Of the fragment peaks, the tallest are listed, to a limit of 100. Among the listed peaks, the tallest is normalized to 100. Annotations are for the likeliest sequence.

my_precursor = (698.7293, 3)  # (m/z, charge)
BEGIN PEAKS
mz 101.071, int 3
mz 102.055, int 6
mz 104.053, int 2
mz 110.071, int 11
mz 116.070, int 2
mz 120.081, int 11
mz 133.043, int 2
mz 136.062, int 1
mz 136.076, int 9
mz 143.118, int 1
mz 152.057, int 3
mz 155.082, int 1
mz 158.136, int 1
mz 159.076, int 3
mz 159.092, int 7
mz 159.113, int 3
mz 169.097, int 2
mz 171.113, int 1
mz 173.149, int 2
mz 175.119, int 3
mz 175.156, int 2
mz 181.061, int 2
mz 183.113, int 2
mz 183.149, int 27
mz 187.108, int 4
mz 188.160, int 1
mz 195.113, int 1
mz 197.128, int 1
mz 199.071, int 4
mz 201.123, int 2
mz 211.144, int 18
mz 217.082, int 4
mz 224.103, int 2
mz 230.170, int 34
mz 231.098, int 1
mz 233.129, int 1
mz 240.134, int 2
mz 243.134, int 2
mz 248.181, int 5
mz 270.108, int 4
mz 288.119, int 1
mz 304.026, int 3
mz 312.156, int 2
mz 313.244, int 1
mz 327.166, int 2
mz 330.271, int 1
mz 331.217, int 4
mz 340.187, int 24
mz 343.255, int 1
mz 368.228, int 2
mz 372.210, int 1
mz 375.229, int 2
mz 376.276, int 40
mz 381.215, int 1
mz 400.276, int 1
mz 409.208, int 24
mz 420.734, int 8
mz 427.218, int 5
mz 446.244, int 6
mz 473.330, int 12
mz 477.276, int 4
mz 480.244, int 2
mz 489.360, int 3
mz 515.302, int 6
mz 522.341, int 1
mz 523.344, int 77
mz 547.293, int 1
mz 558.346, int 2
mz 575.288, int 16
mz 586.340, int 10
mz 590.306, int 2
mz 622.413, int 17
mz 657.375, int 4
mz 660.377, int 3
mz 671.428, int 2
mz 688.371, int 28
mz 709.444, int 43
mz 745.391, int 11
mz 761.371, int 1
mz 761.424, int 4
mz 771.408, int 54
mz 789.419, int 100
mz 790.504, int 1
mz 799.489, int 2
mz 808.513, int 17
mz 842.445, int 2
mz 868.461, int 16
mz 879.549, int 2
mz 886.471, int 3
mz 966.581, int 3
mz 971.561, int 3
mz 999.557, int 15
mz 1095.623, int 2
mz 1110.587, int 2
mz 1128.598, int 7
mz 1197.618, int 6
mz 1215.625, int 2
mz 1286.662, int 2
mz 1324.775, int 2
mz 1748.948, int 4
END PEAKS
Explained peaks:
* 376.276 = y1+ +K[+229.1629]
* 523.344 = y2+ +F
* 622.413 = y3+ +V
* 709.444 = y4+ +S
* 808.513 = y5+ +V
* 879.549 = y6+ +A
* 966.581 = y7+ +S
* 1095.623 = y8+ +E
* 331.217 = b1+ +[+229.1629]-T
* 446.244 = b2+ +D
* 575.288 = b3+ +E
* 688.371 = b4+ +L
* 789.419 = b5+ +T
* 886.471 = b6+ +P
* 999.557 = b7+ +I
* 1128.598 = b8+ +E
* 1215.625 = b9+ +S
* 1286.662 = b10+ +A
* 790.504 = y5-H2O+
* 771.408 = b5-H2O+
* 868.461 = b6-H2O+
* 1110.587 = b8-H2O+
* 1197.618 = b9-H2O+
* 547.293 = a3+
* 660.377 = a4+
* 761.424 = a5+
* 971.561 = a7+
* 143.118 = int AV-CO
* 159.076 = int SA
* 159.113 = int VS-CO
* 169.097 = int VS-H2O
* 171.113 = int AV
* 183.149 = int PI-CO
* 187.108 = int VS
* 199.071 = int ES-H2O
* 211.144 = int PI
* 217.082 = int ES
* 243.134 = int EL
* 270.108 = int ESA-H2O
* 288.119 = int ESA
* 340.187 = int PIE
* 427.218 = int PIES
* 102.055 = imm E
* 120.081 = imm F
* 230.170 = tag ion
Proposed sequence: [+229.1629]-TDELTPIESAVSVFK[+229.1629] (almost certain, 99%)
Modified residues: a TMT 6/10/11-plex tag on the N-terminus and a TMT 6/10/11-plex tag on K15; Calculated monoisotopic mass: 2093.1662 Da; Matched intensity: 77%; Bond coverage: 14 of 14; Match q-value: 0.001; Specificity: one end was not made by the enzyme

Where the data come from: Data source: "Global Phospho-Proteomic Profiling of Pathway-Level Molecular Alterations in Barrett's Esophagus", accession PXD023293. The sample was taken from Homo sapiens. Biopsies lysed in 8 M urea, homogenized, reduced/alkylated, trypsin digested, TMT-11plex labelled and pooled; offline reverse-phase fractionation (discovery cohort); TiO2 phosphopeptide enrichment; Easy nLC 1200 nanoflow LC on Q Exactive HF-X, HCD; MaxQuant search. The sample: material: esophageal biopsy; multiplexed: Barrett's esophagus, paired adjacent normal and non-Barrett's control biopsies. The proteins underwent trypsin digestion. The experiment used Q Exactive HF-X as its mass spectrometer. Fragment peaks have been charge-reduced to 1+ wherever their charge could be determined.